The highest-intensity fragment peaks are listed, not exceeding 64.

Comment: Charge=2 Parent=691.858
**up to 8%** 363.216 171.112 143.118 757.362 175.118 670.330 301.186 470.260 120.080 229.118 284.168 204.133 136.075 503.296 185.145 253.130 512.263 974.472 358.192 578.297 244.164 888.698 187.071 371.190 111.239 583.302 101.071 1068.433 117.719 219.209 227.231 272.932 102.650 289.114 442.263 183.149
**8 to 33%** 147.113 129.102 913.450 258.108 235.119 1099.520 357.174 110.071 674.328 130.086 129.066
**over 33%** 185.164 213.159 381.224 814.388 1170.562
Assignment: IVAGEVGSSAMPHK
Probability: 99%
PTMs: none
Share of listed intensity explained: 86%
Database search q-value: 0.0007
Protein match: Adenylosuccinate lyase (PCOR1329_LOCUS85455, A0ABN9YFJ4)
Observed mass: 1381.701 Da
Order not fixed by the main ion series: I1-V2, G4-E5
Fragment annotation: 147.113 y(1), 284.168 y(2), 381.224 y(3), 512.263 y(4), 583.302 y(5), 670.330 y(6), 757.362 y(7), 814.388 y(8), 913.450 y(9), 1099.520 y(11), 1170.562 y(12), 213.159 b(2), 470.260 b(5), 129.102 y(1)-H2O, 130.086 y(1)-NH3, 363.216 y(3)-H2O, 185.164 a(2), 442.263 a(5), 101.071 int AG-CO, 129.066 int AG, 143.118 int VA-CO, 171.112 int VA, 187.071 int GE, 229.118 int EV, 235.119 int PH, 258.108 int AGE, 357.174 int VAGE, 110.071 imm(H)

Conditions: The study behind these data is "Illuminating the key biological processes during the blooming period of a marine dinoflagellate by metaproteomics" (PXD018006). Organism(s): Prorocentrum donghaiense. Conditions of this sample: material: cells (field phytoplankton); setting: coastal sea, dinoflagellate bloom area; extract: tryptic peptides, high-pH reversed-phase fraction. Proteins were cut into peptides with trypsin. Acquisition: HCD on Q Exactive HF.